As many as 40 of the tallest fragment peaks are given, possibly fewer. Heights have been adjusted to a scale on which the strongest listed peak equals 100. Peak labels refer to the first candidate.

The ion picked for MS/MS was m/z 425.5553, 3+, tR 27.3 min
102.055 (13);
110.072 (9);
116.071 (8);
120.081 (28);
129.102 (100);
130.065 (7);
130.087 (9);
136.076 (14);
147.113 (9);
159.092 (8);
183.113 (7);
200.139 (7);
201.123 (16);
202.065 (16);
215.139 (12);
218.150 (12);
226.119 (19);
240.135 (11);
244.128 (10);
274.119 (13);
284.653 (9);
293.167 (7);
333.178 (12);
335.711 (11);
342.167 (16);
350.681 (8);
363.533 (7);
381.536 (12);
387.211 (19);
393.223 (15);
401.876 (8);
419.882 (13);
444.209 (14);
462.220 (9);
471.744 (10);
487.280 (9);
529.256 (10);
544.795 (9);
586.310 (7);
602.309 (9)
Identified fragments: y2 218.150 | y3 333.178 | y4 462.220 | y8^2+ 487.280 | y9^3+ 387.211 | b4 586.310 | b5^2+ 350.681 | b7^2+ 471.744 | b8^2+ 529.256 | y2-18 200.139 | y2-17 201.123 | y4-18 444.209 | b4-18^2+ 284.653 | b5-17^2+ 342.167 | a2 274.119 | precursor-17^3+ 419.882 | Imm-E 102.055 | Imm-W 159.092
First choice: DWRKNIEDKA (0.99)
PTMs: none; Calculated mass: 1273.6415 Da; Precursor error: +2.0 ppm; Protein: Troponin I (B9VJM2); Protein positions: 153-162; Precursor neutral mass: 1273.644 Da

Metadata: The sample originates from Siniperca chuatsi. Experimental condition: material: fermented fish (Chouguiyu); treatment: spontaneous fermentation; time: 8 days fermentation; extract: peptide extract (0.01 M HCl, ethanol deproteinised). No digest: the peptides were measured without adding a protease. The instrument in this experiment was Q Exactive HF; ions were fragmented by HCD.